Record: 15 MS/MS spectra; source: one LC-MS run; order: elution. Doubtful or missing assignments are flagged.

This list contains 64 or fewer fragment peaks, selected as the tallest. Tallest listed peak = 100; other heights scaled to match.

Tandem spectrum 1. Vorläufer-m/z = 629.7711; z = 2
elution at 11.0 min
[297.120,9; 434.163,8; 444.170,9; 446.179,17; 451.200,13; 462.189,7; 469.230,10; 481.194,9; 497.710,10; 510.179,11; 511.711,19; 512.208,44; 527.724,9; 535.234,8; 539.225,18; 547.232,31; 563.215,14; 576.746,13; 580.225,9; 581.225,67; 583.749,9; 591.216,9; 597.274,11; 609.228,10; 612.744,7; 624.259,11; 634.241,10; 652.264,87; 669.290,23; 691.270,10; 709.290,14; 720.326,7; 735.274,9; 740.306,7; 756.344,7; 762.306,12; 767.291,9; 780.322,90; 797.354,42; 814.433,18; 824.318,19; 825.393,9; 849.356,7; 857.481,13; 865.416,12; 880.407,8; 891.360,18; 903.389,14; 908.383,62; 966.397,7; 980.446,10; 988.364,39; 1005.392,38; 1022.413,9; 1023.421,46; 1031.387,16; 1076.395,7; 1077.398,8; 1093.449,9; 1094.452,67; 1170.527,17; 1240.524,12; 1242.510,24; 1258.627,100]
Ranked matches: unidentified

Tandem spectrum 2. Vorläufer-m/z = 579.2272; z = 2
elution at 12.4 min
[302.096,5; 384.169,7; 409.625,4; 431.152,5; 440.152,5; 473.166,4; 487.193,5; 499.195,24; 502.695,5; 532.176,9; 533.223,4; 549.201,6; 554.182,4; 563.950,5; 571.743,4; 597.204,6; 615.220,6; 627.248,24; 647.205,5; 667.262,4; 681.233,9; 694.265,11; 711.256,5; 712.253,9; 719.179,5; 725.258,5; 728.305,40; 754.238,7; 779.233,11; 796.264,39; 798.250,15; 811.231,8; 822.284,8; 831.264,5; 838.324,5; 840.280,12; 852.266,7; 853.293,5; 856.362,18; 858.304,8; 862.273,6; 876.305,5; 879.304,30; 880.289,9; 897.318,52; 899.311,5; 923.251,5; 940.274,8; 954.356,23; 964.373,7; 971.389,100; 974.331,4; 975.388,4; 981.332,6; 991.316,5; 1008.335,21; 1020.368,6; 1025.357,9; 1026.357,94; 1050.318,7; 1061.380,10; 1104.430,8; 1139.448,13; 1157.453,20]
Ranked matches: none found

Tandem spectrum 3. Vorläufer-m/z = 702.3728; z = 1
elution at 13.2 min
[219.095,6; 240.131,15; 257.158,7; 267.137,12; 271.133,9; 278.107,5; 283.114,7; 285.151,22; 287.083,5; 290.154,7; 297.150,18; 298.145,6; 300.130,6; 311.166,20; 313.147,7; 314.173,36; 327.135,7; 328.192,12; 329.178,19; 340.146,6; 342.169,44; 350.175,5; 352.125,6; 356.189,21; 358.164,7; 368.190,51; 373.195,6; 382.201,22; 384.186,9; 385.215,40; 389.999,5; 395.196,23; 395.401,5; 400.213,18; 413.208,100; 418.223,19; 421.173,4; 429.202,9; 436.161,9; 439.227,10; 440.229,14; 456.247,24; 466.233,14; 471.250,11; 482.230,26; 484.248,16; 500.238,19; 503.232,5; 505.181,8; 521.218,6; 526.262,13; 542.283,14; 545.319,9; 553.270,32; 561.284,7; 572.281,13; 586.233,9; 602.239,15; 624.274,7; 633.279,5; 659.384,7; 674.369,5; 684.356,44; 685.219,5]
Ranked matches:
#1 AAAAGSAAL [60%]
#2 AQAAAASL [35%]
Peak assignments for the first candidate: 257.158 is a4, 271.133 is int(AAAG), 285.151 is b4, 314.173 is a5, 342.169 is b5, 400.213 is y5-H2O, 418.223 is y5, 429.202 is b6, 471.250 is y6-H2O, 482.230 is b7-H2O, 500.238 is b7, 542.283 is y7-H2O, 684.356 is precursor-H2O

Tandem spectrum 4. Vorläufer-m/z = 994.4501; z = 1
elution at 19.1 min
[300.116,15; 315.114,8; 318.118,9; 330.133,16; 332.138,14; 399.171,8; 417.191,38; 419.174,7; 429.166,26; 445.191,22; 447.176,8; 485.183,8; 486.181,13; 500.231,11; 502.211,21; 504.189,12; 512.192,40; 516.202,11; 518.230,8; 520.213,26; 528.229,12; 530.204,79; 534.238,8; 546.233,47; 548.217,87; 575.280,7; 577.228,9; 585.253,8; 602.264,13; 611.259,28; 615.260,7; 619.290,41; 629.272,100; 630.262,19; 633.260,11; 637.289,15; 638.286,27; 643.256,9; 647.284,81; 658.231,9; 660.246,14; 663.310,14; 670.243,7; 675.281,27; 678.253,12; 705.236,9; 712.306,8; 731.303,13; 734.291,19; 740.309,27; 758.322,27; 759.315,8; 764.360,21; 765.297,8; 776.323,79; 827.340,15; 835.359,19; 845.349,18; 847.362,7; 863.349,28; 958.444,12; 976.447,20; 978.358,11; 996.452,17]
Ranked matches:
#1 TETSEVESL [98%]
Peak assignments: 332.138 is b3, 417.191 is int(TSEV), 419.174 is b4, 445.191 is int(SEVE), 520.213 is a5, 530.204 is b5-H2O, 548.217 is b5, 619.290 is a6, 629.272 is b6-H2O, 647.284 is b6, 663.310 is y6, 758.322 is b7-H2O, 759.315 is b7-H2O isotope, 764.360 is y7, 776.323 is b7, 835.359 is a8, 845.349 is b8-H2O, 863.349 is b8, 976.447 is precursor-H2O

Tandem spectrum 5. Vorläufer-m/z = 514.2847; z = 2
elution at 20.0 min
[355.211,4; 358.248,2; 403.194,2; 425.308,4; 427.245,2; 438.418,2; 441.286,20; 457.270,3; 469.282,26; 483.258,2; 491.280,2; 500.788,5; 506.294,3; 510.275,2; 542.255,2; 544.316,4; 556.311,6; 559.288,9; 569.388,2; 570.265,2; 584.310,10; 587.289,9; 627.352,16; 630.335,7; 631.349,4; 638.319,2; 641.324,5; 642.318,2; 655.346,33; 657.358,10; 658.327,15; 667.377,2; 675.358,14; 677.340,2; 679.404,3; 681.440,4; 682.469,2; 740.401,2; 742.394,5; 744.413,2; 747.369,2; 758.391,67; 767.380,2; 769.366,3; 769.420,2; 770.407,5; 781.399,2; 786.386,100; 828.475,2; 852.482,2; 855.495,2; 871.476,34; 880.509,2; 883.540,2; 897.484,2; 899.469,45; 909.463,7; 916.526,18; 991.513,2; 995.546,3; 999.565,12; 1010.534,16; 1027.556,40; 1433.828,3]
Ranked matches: no reliable match

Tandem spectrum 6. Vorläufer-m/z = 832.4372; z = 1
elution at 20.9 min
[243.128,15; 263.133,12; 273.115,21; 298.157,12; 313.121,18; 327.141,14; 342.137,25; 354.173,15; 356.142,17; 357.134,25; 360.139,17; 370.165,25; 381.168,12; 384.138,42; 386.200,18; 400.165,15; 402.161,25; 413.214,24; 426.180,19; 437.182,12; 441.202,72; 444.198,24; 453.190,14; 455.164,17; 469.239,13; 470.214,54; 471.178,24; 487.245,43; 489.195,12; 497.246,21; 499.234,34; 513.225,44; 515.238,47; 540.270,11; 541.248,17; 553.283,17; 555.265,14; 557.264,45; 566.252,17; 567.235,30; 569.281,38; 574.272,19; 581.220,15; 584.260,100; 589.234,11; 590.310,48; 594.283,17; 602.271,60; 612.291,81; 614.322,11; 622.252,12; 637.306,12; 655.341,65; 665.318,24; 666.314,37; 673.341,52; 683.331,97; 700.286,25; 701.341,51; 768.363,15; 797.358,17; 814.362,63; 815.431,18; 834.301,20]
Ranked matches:
#1 LESGGASVI [45%]
#2 EIFPDVL [40%]
#3 LENASSVI [5%]
Peak assignments for the first candidate: 243.128 is b2, 273.115 is int(SGGA), 426.180 is b5-H2O, 444.198 is b5, 487.245 is a6, 497.246 is b6-H2O, 515.238 is b6, 574.272 is a7, 584.260 is b7-H2O, 590.310 is y7, 602.271 is b7, 673.341 is a8, 683.331 is b8-H2O, 701.341 is b8, 815.431 is precursor-NH3

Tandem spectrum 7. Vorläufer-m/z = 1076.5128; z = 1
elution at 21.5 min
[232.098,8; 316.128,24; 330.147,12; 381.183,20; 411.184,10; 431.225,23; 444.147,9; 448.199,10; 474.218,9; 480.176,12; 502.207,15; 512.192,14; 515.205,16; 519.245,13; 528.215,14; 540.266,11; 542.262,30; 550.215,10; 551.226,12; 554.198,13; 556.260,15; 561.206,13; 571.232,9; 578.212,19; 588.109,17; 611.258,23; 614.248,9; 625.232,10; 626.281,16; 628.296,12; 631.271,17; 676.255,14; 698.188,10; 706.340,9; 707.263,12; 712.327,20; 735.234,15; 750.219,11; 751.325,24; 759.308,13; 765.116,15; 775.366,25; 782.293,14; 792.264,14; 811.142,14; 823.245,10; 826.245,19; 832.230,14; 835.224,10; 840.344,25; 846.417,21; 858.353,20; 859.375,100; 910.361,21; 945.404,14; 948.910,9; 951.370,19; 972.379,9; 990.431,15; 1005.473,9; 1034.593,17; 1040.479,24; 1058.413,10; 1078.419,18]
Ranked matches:
#1 TEAEAQEVSL [90%]
Peak assignments: 474.218 is a5, 502.207 is b5, 759.308 is b7, 775.366 is y7, 840.344 is b8-H2O, 846.417 is y8, 858.353 is b8, 945.404 is b9

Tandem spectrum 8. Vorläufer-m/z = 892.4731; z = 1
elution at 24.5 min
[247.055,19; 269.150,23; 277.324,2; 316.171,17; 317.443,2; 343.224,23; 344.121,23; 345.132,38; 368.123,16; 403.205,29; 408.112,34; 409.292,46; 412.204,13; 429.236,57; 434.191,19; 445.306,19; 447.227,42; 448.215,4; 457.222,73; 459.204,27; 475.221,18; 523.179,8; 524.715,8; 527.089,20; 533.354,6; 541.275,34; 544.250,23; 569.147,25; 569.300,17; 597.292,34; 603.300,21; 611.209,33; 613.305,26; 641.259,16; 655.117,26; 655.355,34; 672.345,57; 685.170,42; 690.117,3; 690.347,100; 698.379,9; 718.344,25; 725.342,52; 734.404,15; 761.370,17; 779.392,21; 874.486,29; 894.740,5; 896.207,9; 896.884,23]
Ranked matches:
#1 LAMLSSSAL [95%]
Peak assignments: 316.171 is b3, 429.236 is b4, 603.300 is b6, 672.345 is b7-H2O, 690.347 is b7, 761.370 is b8, 779.392 is y8, 874.486 is precursor-H2O

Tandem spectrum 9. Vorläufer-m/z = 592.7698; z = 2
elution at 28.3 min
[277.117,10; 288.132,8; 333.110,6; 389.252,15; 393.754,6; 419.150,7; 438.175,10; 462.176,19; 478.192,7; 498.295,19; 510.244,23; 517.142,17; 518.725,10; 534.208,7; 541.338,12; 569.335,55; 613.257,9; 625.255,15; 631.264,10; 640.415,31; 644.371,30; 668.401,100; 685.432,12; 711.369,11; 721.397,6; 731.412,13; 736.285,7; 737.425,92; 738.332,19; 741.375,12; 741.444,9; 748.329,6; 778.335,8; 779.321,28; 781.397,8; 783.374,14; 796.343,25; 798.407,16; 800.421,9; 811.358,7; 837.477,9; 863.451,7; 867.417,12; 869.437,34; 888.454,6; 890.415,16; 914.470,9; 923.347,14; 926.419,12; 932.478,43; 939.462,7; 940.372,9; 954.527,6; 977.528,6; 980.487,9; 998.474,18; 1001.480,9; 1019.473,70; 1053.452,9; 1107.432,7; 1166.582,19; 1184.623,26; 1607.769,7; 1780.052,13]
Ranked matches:
#1 WEAGTHEELL [90%]
Peak assignments: 288.132 is a2, 741.375 is y6, 798.407 is y7, 869.437 is y8, 940.372 is b8, 980.487 is y9-H2O, 998.474 is y9, 1053.452 is b9

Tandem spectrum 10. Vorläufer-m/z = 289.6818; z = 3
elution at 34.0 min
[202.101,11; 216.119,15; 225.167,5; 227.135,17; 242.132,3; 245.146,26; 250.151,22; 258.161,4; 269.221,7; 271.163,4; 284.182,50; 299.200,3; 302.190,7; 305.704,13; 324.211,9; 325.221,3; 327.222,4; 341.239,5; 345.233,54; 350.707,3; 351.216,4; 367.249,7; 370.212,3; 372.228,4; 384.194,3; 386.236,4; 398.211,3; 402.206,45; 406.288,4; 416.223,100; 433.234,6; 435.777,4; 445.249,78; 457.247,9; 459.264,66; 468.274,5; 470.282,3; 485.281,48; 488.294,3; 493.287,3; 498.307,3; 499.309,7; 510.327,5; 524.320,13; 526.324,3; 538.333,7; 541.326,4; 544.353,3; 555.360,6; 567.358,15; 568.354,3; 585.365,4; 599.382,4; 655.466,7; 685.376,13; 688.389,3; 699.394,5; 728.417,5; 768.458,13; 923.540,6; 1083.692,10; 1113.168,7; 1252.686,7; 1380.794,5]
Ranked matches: no confident match

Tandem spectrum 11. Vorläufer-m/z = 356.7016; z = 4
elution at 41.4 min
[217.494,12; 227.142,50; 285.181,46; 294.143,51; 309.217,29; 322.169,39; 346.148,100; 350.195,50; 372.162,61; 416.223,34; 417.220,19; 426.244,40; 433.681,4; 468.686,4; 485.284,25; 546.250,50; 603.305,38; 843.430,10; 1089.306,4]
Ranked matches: no reliable match

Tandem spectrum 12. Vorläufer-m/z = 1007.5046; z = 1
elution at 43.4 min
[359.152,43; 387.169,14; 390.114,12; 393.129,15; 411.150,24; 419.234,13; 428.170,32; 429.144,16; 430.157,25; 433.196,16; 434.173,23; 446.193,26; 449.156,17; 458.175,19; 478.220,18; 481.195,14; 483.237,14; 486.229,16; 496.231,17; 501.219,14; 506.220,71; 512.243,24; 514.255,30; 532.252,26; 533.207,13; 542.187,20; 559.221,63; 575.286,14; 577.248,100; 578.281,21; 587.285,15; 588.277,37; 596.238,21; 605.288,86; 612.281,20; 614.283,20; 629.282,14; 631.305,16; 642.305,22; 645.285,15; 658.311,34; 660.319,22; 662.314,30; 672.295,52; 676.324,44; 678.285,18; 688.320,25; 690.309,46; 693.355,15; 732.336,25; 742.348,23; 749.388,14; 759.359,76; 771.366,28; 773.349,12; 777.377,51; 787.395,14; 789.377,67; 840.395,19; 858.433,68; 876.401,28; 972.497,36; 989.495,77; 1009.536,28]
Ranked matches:
#1 QETSMLVSL [95%]
Peak assignments: 359.152 is b3, 428.170 is b4-H2O, 429.144 is b4-NH3, 446.193 is b4, 559.221 is b5-H2O, 577.248 is b5, 662.314 is a6, 672.295 is b6-H2O, 690.309 is b6, 771.366 is b7-H2O, 789.377 is b7, 858.433 is b8-H2O, 876.401 is b8, 989.495 is precursor-H2O

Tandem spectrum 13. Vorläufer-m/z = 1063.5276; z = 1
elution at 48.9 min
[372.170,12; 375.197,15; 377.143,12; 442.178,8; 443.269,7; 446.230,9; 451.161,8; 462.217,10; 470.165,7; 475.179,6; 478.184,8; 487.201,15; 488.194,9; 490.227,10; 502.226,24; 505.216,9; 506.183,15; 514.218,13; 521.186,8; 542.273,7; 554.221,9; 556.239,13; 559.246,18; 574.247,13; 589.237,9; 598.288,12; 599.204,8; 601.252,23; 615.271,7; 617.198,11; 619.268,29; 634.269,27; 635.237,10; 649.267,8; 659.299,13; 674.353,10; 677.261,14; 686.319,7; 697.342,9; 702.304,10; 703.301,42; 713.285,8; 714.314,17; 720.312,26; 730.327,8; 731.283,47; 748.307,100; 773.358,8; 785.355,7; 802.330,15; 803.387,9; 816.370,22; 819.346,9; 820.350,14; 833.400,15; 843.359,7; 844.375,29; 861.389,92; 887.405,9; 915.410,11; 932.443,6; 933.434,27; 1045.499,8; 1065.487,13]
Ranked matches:
#1 IEEDFNIAL [95%]
Peak assignments: 372.170 is b3, 375.197 is int(FNI), 377.143 is int(DFN), 446.230 is int(FNIA), 487.201 is b4, 490.227 is int(DFNI), 506.183 is int(EDFN), 521.186 is int(EEDF), 634.269 is b5, 674.353 is y6-H2O, 720.312 is a6, 731.283 is b6-NH3, 748.307 is b6, 803.387 is y7-H2O, 833.400 is a7, 844.375 is b7-NH3, 861.389 is b7, 915.410 is b8-NH3, 932.443 is b8, 1045.499 is precursor-H2O

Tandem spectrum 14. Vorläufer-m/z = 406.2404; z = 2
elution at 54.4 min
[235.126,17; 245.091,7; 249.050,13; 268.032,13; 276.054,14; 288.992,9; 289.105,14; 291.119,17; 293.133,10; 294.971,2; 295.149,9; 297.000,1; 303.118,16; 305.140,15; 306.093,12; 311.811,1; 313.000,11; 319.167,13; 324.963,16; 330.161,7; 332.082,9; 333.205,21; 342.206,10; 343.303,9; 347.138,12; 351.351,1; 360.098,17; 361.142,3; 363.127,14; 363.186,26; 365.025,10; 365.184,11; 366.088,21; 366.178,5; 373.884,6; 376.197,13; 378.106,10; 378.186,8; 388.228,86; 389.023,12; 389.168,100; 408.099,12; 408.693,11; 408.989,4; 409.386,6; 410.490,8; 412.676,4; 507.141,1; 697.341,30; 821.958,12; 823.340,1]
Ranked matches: not identified

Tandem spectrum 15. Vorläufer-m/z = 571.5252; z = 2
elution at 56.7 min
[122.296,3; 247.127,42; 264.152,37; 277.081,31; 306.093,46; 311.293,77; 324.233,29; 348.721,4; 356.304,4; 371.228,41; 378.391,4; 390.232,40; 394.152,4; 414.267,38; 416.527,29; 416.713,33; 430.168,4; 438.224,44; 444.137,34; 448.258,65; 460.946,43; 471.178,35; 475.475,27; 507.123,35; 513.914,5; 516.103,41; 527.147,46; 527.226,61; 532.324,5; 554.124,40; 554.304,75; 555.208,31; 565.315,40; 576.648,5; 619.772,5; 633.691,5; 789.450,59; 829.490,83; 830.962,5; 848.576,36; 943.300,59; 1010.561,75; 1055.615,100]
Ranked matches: unassigned

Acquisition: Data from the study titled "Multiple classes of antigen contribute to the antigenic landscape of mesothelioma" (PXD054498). Sample: Homo sapiens. Sample conditions: material: pleural effusion cells; clinical group: epithelioid malignant pleural mesothelioma; extract: HLA class I peptides (W6/32 immunoprecipitation). Prep note: protease digestion skipped. Acquired on Bruker Daltonics timsTOF series.